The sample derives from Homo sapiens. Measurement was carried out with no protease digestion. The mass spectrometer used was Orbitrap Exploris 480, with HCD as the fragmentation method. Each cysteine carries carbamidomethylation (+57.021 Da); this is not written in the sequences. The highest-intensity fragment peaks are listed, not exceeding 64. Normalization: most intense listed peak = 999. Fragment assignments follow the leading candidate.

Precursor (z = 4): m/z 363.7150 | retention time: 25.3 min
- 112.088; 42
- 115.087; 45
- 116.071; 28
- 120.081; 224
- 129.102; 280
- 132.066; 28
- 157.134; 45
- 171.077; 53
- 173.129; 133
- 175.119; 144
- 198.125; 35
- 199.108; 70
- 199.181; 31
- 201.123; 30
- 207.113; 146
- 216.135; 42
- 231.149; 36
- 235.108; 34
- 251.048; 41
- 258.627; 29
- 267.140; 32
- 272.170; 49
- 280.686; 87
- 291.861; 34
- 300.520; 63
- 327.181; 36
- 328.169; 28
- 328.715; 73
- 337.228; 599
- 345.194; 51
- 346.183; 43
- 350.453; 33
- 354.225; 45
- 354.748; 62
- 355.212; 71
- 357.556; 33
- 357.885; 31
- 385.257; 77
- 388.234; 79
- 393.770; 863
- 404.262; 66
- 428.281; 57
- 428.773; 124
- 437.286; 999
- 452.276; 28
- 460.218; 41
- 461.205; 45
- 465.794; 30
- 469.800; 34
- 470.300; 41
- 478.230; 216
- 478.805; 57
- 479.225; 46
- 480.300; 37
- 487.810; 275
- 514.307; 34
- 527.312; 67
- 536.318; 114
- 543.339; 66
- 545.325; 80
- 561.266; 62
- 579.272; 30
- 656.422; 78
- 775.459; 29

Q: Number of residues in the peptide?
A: Its length is 12 residues.

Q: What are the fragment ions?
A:
y1 175.119
y3 404.262
y4²⁺ 280.686
y5²⁺ 337.228
y6²⁺ 393.770
y7²⁺ 437.286
y7³⁺ 291.861
y8²⁺ 487.810
y9²⁺ 545.325
b2 216.135
b4 478.230
b5 579.272
y4-NH3 543.339
y4-NH3²⁺ 272.170
y5-NH3 656.422
y5-NH3²⁺ 328.715
y6-NH3²⁺ 385.257
y7-H2O²⁺ 428.281
y7-NH3²⁺ 428.773
y8-H2O²⁺ 478.805
y9-H2O²⁺ 536.318
b2-H2O 198.125
b2-NH3 199.108
b3-H2O 345.194
b4-H2O 460.218
b4-NH3 461.205
b5-H2O 561.266
internal SL-CO 173.129
internal SL 201.123
internal SF-CO 207.113
internal SF 235.108
Imm-R-NH3 112.088
Imm-F 120.081

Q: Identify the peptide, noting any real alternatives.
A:
- KSFDTSLIRKTR (secure, 99%)

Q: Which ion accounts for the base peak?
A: The annotation at m/z 437.286 is y7²⁺, which stands for the last 7 residues (SLIRKTR), charge 2+.

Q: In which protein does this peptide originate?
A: Renin receptor (ATP6AP2, O75787), residues 267 to 278.

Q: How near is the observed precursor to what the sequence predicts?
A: The calculated m/z comes out at 363.7137, for an error of +3.6 ppm.

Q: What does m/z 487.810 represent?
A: The signal at m/z 487.810 is annotated y8²⁺: the last 8 residues (TSLIRKTR), charge 2+.